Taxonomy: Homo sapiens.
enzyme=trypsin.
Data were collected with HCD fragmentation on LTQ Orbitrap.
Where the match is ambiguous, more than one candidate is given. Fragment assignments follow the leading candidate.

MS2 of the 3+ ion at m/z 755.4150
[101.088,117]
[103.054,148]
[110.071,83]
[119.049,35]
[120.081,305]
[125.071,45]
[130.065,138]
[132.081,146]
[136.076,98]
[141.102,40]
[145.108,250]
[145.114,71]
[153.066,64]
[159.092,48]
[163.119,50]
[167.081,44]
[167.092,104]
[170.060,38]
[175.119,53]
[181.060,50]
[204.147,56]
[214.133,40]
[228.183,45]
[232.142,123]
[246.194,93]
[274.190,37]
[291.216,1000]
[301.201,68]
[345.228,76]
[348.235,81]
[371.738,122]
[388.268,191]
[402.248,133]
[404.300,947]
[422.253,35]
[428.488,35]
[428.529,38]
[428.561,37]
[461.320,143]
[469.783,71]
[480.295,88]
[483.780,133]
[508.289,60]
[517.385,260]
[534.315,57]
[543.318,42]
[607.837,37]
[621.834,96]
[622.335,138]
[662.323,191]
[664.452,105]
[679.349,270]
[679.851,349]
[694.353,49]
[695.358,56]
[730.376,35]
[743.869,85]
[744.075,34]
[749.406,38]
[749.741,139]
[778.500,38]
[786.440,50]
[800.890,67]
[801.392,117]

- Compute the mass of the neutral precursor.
  The m/z less the proton mass (1.00728), all multiplied by 3, is 2263.223 Da.

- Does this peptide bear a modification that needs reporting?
  Yes, report an iTRAQ 4-plex tag on the N-terminus, an iTRAQ 4-plex tag on K6 and an iTRAQ 4-plex tag on K15.

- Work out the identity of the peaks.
  291.216: y1 +K[iTRAQ4plex], 404.300: y2 +L, 517.385: y3 +I, 664.452: y4 +F, 778.500: y5 +N, 232.142: b1 +[iTRAQ4plex]-S, 345.228: b2 +I, 508.289: b3 +Y, 694.353: b5 +GE, 483.780: b6^2+ +K[iTRAQ4plex], 621.834: b8^2+ +FE, 679.349: b9^2+ +D, 743.869: b10^2+ +E, 800.890: b11^2+ +N, 274.190: y1-NH3, 204.147: a1, 480.295: a3, 749.406: precursor-H2O^3+, 749.741: precursor-NH3^3+, 402.248: EK[iTRAQ4plex] internal, 622.335: YGEK[iTRAQ4plex] internal, 120.081: imm. F, 136.076: imm. Y, 145.108: whole tag, 679.851: b9^2+ isotope, 801.392: b11^2+ isotope

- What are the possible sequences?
  [iTRAQ4plex]-SIYGEK[iTRAQ4plex]FEDENFILK[iTRAQ4plex]
Match probability: 90%
Other possibilities: nothing close

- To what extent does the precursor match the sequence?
  Calc. m/z 755.4107, error +5.7 ppm.

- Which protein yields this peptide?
  Peptidyl-prolyl cis-trans isomerase A (PPIA, P62937), residues 77 to 91.